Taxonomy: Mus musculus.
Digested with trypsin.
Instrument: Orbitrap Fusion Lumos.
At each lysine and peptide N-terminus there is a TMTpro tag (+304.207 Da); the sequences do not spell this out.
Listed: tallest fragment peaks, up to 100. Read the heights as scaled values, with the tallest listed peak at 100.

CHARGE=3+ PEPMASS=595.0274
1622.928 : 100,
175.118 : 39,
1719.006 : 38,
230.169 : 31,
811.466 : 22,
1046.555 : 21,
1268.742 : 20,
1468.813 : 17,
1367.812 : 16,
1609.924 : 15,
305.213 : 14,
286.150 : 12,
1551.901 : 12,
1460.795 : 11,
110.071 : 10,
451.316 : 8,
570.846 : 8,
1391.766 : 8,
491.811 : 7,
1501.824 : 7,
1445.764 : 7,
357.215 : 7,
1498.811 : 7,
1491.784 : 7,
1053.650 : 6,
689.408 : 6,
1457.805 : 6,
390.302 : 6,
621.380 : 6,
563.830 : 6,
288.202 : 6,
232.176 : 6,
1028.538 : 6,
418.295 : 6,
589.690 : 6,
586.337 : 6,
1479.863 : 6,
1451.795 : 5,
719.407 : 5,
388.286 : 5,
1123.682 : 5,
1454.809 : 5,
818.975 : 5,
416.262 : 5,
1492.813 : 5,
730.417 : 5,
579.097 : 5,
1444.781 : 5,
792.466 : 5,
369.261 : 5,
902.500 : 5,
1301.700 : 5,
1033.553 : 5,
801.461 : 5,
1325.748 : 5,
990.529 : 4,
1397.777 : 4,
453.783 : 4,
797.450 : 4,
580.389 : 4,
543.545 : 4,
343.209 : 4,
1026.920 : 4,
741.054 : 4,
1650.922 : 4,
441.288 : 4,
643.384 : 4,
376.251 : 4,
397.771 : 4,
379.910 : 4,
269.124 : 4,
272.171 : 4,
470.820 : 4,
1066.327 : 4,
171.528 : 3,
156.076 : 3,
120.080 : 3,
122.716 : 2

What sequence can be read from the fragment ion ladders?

The precursor at m/z 595.0274 with charge 3+ has a neutral mass of 1782.060 Da.

The y ladder begins at 19.018 (water plus a proton) and is read from the C-terminus:
y1 175.118: +156.100 = R
y3 416.262: +241.144 = possibly L/I + Q (order not shown)
y5 643.384: +227.122 = possibly A + R, or L/I + N, or Q + V (order not shown)
y6 730.417: +87.033 = S
y7 801.461: +71.044 = A
y8 902.500: +101.039 = T
y10 1046.555: +144.055 = possibly G + S (order not shown)
The last y ion falls 736.51 short of MH+, which corresponds to K(+304.21) with the terminal +304.21

b series, N-terminal end first, starting from the mass of a proton (1.007):
b? 1053.650: +1052.643 = a stretch that the mass alone does not identify
b? 1268.742: +215.092 = possibly N + T, or Q + S (order not shown)
b? 1367.812: +99.070 = V
(MH+ - H2O) less the final b ion: 397.25 = a stretch that the mass alone does not identify

Across the two ladders, b 1268.742 to the complement of y 643.384: 128.05 = Q

Combined: K{144.055}TASQV{241.144}R. These steps give only the mass of each gap.

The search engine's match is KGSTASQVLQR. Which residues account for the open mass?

144.055: GS, 144.053 by calculation
241.144: LQ, 241.143 by calculation
Peptide mass: 1782.061 Da (calculated).

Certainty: 0.99
Matched peaks: 175.118 is y_1; 286.150 is y_2-NH3; 305.213 is whole tag; 369.261 is b_1 2+; 397.771 is b_2 2+; 416.262 is y_3; 441.288 is b_3 2+; 491.811 is b_4 2+; 570.846 is b_6 2+; 643.384 is y_5; 730.417 is y_6; 801.461 is y_7; 902.500 is y_8; 1028.538 is y_10-H2O; 1046.555 is y_10; 1053.650 is b_5; 1268.742 is b_7; 1367.812 is b_8